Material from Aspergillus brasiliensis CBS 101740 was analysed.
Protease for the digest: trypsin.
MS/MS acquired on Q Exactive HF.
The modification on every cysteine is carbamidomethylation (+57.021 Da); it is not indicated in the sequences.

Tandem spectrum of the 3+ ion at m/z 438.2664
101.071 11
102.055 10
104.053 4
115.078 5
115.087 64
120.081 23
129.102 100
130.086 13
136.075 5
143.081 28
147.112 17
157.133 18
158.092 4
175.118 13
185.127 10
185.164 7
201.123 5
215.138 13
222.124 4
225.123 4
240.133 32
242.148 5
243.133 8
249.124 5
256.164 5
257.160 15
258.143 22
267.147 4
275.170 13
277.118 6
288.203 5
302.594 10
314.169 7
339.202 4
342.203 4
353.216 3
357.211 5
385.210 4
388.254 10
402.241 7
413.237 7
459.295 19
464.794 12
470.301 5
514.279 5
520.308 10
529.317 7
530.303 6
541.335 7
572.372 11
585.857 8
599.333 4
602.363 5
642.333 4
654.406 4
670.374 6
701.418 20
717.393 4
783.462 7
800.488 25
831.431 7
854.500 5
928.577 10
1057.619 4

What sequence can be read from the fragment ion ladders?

The precursor's neutral mass is 1311.777 Da, given m/z 438.2664 and charge 3+.

y-ion ladder, read starting at the C-terminus, from H2O plus a proton (19.018):
y1 147.112: +128.094 = K
y2 275.170: +128.058 = Q
y3 388.254: +113.084 = L/I
y4 459.295: +71.041 = A
y5 572.372: +113.077 = L/I
y6 701.418: +129.046 = E
y7 800.488: +99.070 = V
y8 928.577: +128.089 = K
y9 1057.619: +129.042 = E
Taking the last y ion from MH+ leaves 255.17 = a gap that fits R + V (order open)

With a proton (1.007) as the starting point, the b ladder from the N-terminus reads:
b2 143.081: +142.074 = a gap consistent with A + A
b3 256.164: +113.083 = L/I
b4 385.210: +129.046 = E
b ion 854.500: +469.290 = a gap, not read here

Combined: <gap 142.074>LEKVELALQK. These steps give only the mass of each gap. I and L are not distinguished.

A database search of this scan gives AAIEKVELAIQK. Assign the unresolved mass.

AA accounts for the 142.074 gap (calc. 142.074).
Its calculated mass is 1311.776 Da, and the precursor gives 1311.777.

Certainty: very strong
Annotated peaks:
imm(Q)	101.07
imm(E)	102.06
a2	115.09
y1-H2O	129.10
y1-NH3	130.09
b2	143.08
y1	147.11
int. AI-CO	157.13
int. AI	185.13
int. IE-CO	215.14
int. IE-H2O	225.12
int. IQ	242.15
int. IE	243.13
b3	256.16
b5++	257.16
y2-NH3	258.14
y2	275.17
int. AIE	314.17
y6-H2O++	342.20
a4	357.21
b4	385.21
y3	388.25
int. VELA	413.24
y4	459.30
y8++	464.79
y9-H2O++	520.31
y9++	529.32
y5	572.37
y10++	585.86
y6	701.42
y7-NH3	783.46
y7	800.49
b8	854.50
y8	928.58
y9	1057.62